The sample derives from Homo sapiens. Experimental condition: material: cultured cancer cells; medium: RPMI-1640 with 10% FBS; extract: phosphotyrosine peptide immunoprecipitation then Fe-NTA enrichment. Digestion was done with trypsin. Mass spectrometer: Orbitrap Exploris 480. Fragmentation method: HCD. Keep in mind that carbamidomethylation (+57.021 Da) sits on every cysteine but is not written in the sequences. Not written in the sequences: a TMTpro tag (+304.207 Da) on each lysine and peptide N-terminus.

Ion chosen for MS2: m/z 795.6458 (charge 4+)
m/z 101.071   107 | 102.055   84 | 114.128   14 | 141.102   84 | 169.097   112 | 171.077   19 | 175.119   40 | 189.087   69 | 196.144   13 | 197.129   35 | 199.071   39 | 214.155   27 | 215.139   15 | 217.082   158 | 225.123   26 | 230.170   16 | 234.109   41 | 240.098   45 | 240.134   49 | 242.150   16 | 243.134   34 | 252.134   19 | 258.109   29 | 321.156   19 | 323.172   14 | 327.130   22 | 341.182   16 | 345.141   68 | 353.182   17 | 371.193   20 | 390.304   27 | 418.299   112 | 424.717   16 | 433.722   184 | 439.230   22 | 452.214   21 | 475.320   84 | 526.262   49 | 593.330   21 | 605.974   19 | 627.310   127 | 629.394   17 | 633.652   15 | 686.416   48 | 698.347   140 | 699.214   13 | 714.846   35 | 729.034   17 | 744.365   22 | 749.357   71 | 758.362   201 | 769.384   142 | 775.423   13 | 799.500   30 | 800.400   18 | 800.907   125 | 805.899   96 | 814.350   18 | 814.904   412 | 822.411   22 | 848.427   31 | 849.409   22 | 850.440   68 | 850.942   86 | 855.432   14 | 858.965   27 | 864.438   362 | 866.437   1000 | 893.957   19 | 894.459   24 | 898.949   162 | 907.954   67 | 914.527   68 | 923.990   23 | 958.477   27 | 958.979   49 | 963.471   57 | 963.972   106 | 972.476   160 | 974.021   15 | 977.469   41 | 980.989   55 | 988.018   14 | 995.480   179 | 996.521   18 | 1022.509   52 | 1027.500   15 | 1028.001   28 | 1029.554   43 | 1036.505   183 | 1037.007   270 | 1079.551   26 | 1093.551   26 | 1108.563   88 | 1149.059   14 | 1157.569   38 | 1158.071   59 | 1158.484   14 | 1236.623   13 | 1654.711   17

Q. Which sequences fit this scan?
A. LGPGGLDDRY(ph)SLVSEQLEPAATSTYR
Conf.: 99%

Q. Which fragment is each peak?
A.
101.071 → Q immonium
102.055 → E immonium
141.102 → PA-CO internal
169.097 → PA internal
171.077 → TS-H2O internal
175.119 → y1
189.087 → TS internal
199.071 → SE-H2O internal
214.155 → QL-CO internal
215.139 → LE-CO internal
217.082 → SE internal
225.123 → LE-H2O internal
240.098 → EQ-H2O internal
240.134 → PAA internal
242.150 → QL internal
243.134 → LE internal
258.109 → EQ internal
321.156 → y2-NH3
327.130 → SEQ-H2O internal
341.182 → PAAT internal
345.141 → SEQ internal
353.182 → EQL-H2O internal
371.193 → EQL internal
390.304 → a1
418.299 → b1
424.717 → y8-H2O(2+)
433.722 → y8(2+)
439.230 → y3
475.320 → b2
526.262 → y4
593.330 → b9(2+)
627.310 → y5
629.394 → b4
686.416 → b5
698.347 → y6
714.846 → b10(2+)
749.357 → b11-H2O(2+)
758.362 → b11(2+)
769.384 → y7
799.500 → b6
805.899 → b12-H2O(2+)
814.904 → b12(2+)
848.427 → y8-H2O
849.409 → y8-NH3
855.432 → b13-H2O(2+)
864.438 → b13(2+)
866.437 → y8
898.949 → b14-H2O(2+)
907.954 → b14(2+)
914.527 → b7
963.471 → b15-H2O(2+)
963.972 → b15-H2O(2+) isotope
972.476 → b15(2+)
977.469 → y9-H2O
995.480 → y9
1027.500 → b16-H2O(2+)
1028.001 → b16-NH3(2+)
1029.554 → b8
1036.505 → b16(2+)
1037.007 → b16(2+) isotope
1108.563 → y10
1149.059 → b18-NH3(2+)
1157.569 → b18(2+)
1158.071 → b18(2+) isotope
1236.623 → y11

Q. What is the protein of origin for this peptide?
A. Plakophilin-3 (PKP3, Q9Y446), residues 186 to 211.